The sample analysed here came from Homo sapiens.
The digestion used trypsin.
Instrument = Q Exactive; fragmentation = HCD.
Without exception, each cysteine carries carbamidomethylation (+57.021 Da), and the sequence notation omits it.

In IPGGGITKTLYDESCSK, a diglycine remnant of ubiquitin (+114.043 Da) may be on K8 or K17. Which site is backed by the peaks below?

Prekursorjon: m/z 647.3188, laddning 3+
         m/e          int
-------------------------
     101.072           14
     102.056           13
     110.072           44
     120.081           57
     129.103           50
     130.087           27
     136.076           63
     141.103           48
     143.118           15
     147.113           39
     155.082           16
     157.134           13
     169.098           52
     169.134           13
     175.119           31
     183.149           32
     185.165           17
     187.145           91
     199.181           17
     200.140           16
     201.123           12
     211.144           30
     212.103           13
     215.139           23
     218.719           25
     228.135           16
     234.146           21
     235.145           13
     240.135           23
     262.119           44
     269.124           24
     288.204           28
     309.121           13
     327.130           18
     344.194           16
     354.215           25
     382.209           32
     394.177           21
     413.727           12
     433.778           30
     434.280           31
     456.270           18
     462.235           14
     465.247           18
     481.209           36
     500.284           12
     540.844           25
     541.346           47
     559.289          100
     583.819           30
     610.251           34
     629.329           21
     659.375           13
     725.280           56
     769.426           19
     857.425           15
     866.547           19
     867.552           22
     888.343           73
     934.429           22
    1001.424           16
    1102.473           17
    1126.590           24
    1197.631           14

The modification is placed on K8, which gives IPGGGITK(+114.04)TLYDESCSK. On the basis of y1+ at 147.113, y6+ at 725.280 and y7+ at 888.343, the site that fits is K8, not K17.

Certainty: 0.99
Peak identities:
888.343  y7+
136.076  immonium Y
725.280  y6+
129.103  y1-H2O+
147.113  y1+
481.209  y4+
610.251  y5+
183.149  a2+
382.209  b5+
211.144  b2+
130.087  y1-NH3+
354.215  a5+
269.124  internal PGGG
234.146  y2+
394.177  y3+
1102.473  y9+
228.135  internal GGI
1001.424  y8+
102.056  immonium E
212.103  internal PGG